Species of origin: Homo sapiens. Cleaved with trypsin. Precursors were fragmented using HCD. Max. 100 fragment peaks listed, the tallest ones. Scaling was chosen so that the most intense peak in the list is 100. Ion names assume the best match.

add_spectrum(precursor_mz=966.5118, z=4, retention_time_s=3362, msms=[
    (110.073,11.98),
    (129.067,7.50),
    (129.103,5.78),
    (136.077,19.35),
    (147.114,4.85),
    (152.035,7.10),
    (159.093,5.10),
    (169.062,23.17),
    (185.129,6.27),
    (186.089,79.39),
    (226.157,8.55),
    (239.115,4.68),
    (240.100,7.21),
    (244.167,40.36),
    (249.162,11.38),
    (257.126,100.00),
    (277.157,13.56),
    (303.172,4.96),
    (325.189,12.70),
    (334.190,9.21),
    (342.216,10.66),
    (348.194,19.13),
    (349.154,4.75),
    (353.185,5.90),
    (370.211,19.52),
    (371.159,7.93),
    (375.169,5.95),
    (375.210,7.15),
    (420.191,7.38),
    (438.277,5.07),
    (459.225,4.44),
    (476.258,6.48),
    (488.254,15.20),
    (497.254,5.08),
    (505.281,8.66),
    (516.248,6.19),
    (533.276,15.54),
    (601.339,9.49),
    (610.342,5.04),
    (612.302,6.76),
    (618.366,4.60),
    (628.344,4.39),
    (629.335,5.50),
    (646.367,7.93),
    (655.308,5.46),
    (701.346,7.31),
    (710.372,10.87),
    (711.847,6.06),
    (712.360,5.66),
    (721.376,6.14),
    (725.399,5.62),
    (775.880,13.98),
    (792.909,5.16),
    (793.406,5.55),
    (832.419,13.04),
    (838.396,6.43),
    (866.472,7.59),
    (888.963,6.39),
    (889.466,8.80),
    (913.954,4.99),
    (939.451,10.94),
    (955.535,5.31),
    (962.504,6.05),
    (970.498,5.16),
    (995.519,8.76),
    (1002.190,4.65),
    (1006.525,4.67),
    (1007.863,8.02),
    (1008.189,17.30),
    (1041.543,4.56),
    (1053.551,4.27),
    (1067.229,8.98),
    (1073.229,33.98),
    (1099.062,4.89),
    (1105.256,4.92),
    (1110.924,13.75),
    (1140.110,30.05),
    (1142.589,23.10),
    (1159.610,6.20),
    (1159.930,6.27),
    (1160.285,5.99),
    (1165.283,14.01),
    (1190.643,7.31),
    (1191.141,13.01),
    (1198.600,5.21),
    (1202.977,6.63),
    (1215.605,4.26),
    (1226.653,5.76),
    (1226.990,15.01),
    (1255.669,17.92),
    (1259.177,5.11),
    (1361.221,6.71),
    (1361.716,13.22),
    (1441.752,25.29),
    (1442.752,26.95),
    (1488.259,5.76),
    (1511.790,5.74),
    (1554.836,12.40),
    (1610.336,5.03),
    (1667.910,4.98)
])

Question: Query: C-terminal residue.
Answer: The residue is lysine (K).

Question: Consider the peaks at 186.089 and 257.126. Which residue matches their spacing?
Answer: Measured gap 71.037 versus residue mass 71.037: a match to alanine (A).

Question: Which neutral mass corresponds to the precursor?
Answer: Multiplying (m/z − 1.00728) by 4 gives a neutral mass of 3862.018 Da.

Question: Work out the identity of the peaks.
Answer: 110.073 H immonium, 129.103 y1-H2O, 136.077 Y immonium, 147.114 y1, 159.093 W immonium, 169.062 b2-NH3, 185.129 int AL, 186.089 b2, 226.157 y2-H2O, 239.115 b3-H2O, 240.100 b3-NH3, 244.167 y2, 249.162 int LY-CO, 257.126 b3, 277.157 int LY, 334.190 int PVH, 342.216 a4, 348.194 int ALY, 353.185 b4-NH3, 370.211 b4, 371.159 int PASD, 375.210 y3, 459.225 y4-NH3, 476.258 y4, 497.254 int PVHY, 505.281 a5, 516.248 b5-NH3, 533.276 b5, 612.302 int PASDIQ, 618.366 a6, 628.344 y10^2, 629.335 b6-NH3, 646.367 b6, 701.346 int PVHYGF, 710.372 y6, 721.376 y11^2, 725.399 b7-H2O, 792.909 b14^2, 793.406 b14^2 iso1, 832.419 b15-H2O^2, 866.472 y7, 962.504 b9-NH3, 995.519 y8, 1007.863 y25^3, 1008.189 y25^3 iso1, 1073.229 y27^3, 1110.924 y28^3, 1140.110 y19^2, 1165.283 y29^3, 1190.643 y20^2, 1191.141 y20^2 iso1, 1202.977 y30^3, 1226.653 y31^3, 1226.990 y31^3 iso1, 1255.669 y10, 1259.177 y21^2, 1361.221 b24^2, 1361.716 b24^2 iso1, 1441.752 y11, 1442.752 y24^2, 1554.836 y12, 1667.910 y13

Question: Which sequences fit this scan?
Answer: GQALYLPVHYGFHTPASDIQIIWLFERPHTMPK (confidence 0.99)

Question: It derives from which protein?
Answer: HEPACAM family member 2 (HEPACAM2, A8MVW5), residues 46 to 78.

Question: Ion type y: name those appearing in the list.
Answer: y1, y2, y3, y4, y6, y7, y8, y10, y11, y12, y13, y19, y20, y21, y24, y25, y27, y28, y29, y30 and y31.